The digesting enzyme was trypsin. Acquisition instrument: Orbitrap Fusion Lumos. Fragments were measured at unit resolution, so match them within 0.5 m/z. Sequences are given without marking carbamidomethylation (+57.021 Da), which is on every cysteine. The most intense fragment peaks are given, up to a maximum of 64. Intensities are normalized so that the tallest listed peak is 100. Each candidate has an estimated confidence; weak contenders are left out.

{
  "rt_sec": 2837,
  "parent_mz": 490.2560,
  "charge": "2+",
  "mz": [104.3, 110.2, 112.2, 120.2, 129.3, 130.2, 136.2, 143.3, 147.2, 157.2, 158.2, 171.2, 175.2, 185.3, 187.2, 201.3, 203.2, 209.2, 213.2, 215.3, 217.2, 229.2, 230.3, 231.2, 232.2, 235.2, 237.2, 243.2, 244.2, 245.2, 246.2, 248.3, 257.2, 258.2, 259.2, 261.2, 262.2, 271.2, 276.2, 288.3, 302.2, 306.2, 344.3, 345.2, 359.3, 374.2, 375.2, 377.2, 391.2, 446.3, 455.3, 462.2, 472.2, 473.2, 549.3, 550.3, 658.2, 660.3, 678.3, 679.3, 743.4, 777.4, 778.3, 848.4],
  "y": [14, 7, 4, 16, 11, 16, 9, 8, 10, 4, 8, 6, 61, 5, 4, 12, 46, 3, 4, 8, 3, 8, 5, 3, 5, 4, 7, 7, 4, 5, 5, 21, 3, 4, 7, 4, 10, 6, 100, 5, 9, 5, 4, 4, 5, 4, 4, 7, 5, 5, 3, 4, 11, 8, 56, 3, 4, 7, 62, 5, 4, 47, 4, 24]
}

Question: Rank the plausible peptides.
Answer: MAVEGGFLR
Probability correct: 99%

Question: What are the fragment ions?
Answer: [(288.3, "y2"), (549.3, "y5"), (678.3, "y6"), (777.4, "y7"), (848.4, "y8"), (203.2, "b2"), (302.2, "b3"), (271.2, "y2-NH3"), (660.3, "y6-H2O"), (175.2, "y1 or a2"), (120.2, "imm F"), (550.3, "y5 isotope"), (679.3, "y6 isotope"), (778.3, "y7 isotope")]

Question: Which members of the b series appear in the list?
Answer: b2 and b3.

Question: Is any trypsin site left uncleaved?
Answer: None.

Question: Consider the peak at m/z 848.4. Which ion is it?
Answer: It is y8 at m/z 848.4: the last 8 residues (AVEGGFLR), charge 1+.

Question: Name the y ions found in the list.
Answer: y2, y5, y6, y7 and y8.